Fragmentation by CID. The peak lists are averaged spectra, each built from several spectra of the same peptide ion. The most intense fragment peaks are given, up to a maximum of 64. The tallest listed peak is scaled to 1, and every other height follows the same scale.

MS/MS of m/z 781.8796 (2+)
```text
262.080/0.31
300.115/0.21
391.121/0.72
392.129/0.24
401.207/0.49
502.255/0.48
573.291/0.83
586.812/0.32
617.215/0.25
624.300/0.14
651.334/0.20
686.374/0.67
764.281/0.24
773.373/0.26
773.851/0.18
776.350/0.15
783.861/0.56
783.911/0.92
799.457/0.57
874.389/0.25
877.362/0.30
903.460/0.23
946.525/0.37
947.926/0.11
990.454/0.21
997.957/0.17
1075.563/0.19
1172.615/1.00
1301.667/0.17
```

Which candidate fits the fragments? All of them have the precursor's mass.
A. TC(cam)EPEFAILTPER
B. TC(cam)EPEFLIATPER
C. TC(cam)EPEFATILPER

Best fit: B

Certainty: 99%
Ions assigned: b2 at 262.080, b3 at 391.121, b3 iso1 at 392.129, y3 at 401.207, y4 at 502.255, y5 at 573.291, y10++ at 586.812, b5 at 617.215, y11++ at 651.334, y6 at 686.374, b6 at 764.281, y7 at 799.457, b7 at 877.362, y8 at 946.525, b8 at 990.454, y9 at 1075.563, y10 at 1172.615, y11 at 1301.667